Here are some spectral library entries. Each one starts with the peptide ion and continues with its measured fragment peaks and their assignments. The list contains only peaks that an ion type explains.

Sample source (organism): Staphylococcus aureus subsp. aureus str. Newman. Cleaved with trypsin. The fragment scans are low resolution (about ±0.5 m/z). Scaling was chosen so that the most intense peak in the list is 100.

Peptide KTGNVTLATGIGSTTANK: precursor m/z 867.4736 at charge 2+
  (261.18 5) "y2+"
  (287.18 2) "b3+"
  (332.32 5) "y3+"
  (384.26 4) "b4-NH3+"
  (433.35 14) "y4+"
  (482.47 8) "b5-H2O+"
  (483.24 9) "b5-NH3+"
  (500.45 19) "b5+"
  (583.40 6) "b6-H2O+"
  (621.37 14) "y6+"
  (622.25 6) "y6+ M+1"
  (678.42 73) "y7+"
  (679.52 14) "y7+ M+1"
  (696.55 12) "b7-H2O+"
  (714.45 38) "b7+"
  (715.38 10) "b7+ M+1"
  (768.59 11) "b8-NH3+"
  (785.54 43) "b8+"
  (791.60 15) "y8+"
  (794.55 15) "b17++ or y17-H2O++"
  (848.48 51) "y9+"
  (858.43 33) "parent-H2O++"
  (886.55 25) "b9+"
  (931.56 6) "y10-H2O+"
  (932.61 7) "y10-NH3+"
  (943.57 18) "b10+"
  (949.57 73) "y10+"
  (950.66 13) "y10+ M+1"
  (1002.59 7) "y11-H2O+"
  (1003.63 12) "y11-NH3+"
  (1020.60 100) "y11+"
  (1021.65 14) "y11+ M+1"
  (1038.68 14) "b11-H2O+"
  (1056.72 49) "b11+"
  (1057.70 6) "b11+ M+1"
  (1095.72 5) "b12-H2O+"
  (1113.70 8) "b12+"
  (1133.71 50) "y12+"
  (1134.64 12) "y12+ M+1"
  (1200.89 13) "b13+"
  (1201.75 5) "b13+ M+1"
  (1234.80 78) "y13+"
  (1235.78 22) "y13+ M+1"
  (1301.92 12) "b14+"
  (1333.93 23) "y14+"
  (1335.01 2) "y14+ M+1"
  (1384.97 6) "b15-H2O+"
  (1385.97 2) "b15-H2O+ M+1"
  (1402.83 13) "b15+"
  (1447.95 6) "y15+"
  (1455.99 8) "b16-H2O+"
  (1473.94 22) "b16+"
  (1504.96 17) "y16+"
  (1505.89 9) "y16+ M+1"
  (1605.97 10) "y17+"
  (1606.95 6) "y17+ M+1"
Assignment confidence: 99%